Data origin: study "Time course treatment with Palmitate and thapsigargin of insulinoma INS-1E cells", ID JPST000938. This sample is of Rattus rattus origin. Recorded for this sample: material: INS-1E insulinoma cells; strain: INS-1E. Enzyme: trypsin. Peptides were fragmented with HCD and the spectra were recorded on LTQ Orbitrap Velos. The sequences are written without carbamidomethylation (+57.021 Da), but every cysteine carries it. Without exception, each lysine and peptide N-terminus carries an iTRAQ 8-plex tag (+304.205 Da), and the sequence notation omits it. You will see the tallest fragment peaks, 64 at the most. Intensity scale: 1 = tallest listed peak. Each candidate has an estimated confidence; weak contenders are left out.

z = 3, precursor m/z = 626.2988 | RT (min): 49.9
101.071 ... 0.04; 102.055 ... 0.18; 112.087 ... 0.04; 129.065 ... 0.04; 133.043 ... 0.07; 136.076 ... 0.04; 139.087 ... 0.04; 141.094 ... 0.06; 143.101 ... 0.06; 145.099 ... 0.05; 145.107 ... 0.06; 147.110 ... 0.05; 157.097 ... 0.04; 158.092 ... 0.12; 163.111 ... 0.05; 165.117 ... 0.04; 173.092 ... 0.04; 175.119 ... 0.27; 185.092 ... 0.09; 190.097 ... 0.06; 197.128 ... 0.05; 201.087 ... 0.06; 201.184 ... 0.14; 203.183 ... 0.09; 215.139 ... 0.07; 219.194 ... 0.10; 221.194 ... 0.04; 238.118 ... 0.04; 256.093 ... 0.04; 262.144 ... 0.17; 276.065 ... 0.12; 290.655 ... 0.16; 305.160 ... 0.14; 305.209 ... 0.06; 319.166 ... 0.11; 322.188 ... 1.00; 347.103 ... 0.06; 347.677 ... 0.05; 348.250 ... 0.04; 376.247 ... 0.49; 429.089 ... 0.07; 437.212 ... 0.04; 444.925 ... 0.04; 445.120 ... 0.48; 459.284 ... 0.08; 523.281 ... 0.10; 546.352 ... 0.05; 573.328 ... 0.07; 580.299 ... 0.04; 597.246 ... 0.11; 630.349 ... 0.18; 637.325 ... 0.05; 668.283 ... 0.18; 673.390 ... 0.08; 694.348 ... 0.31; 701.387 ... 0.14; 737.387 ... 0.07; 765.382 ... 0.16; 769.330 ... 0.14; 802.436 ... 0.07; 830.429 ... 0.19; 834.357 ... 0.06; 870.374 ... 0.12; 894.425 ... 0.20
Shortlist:
1. AM(ox)GGGAELTTACDFR	high
Molecular formula: C70[13C]7H125N22[15N]O27S2
Calculated mass: 1875.8762 Da
Precursor error: -0.9 ppm
Explained intensity: 68%
Cleavages seen: 14 of 14
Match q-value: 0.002
Specificity: one end was not made by the enzyme
Stretches of unproven order: none
Ion assignments:
y2 322.188
b1 376.247
b5 694.348
y1 175.119
b7 894.425
b7-64 830.429
b5-64 630.349
imm E 102.055
y5 668.283
b6 765.382
b6-64 701.387
y2-17 305.160
y6 769.330
int. CD 276.065
y1-17 158.092
y7 870.374
y4 597.246
b2 523.281
b2-64 459.284
imm C(cam) 133.043
a6 737.387
int. LT 215.139
b4-64 573.328
whole tag 305.209
int. ACD 347.103
int. AE 201.087
int. LT-18 197.128
int. TA-28 145.099
b4 637.325
int. GA 129.065
b3 580.299
imm R-17 112.087
y3 437.212
a1 348.250
int. TA 173.092
int. GA-28 101.071